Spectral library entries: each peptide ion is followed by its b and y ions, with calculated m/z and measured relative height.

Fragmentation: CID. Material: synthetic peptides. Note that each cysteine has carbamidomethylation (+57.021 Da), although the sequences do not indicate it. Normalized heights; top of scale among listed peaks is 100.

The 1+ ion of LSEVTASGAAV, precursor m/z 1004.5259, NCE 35
475.251 4 y6
576.299 8 y7
601.319 9 b6
675.367 4 y8
688.351 6 b7
745.373 8 b8
804.410 2 y9
816.410 64 b9
887.447 100 b10

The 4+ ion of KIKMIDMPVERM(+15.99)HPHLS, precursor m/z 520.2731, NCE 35
197.440 2 y5³⁺
219.134 7 y2
227.126 1 y4²⁺
242.186 4 b2
307.707 3 b5²⁺
341.499 2 y8³⁺
352.870 1 b9³⁺
356.193 2 y3
365.220 18 b6²⁺
370.281 5 b3
406.873 44 y10³⁺
430.740 10 b7²⁺
447.224 9 y7²⁺
447.918 4 b11³⁺
450.553 43 y11³⁺
453.246 16 y4
479.267 8 b8²⁺
488.896 6 y12³⁺
496.929 3 b12³⁺
501.322 24 b4
511.745 80 y8²⁺
542.616 8 b13³⁺
561.280 11 y9²⁺
570.270 3 y14³⁺
590.305 5 y5
593.322 5 b10²⁺
609.806 100 y10²⁺
612.969 11 y15³⁺
620.653 45 b15³⁺
650.663 44 y16³⁺
658.348 11 b16³⁺
671.373 3 b11²⁺
675.326 54 y11²⁺
729.433 18 b6
732.840 19 y12²⁺
737.340 2 y6
744.890 1 b12²⁺
789.382 5 y13²⁺
813.420 2 b13²⁺
854.902 13 y14²⁺
860.473 6 b7
861.946 3 b14²⁺

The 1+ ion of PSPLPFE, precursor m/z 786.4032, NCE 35
282.145 2 b3
295.129 5 y2
392.182 98 y3
395.229 36 b4
492.282 4 b5
505.266 4 y4
602.318 100 y5
639.350 13 b6
689.350 7 y6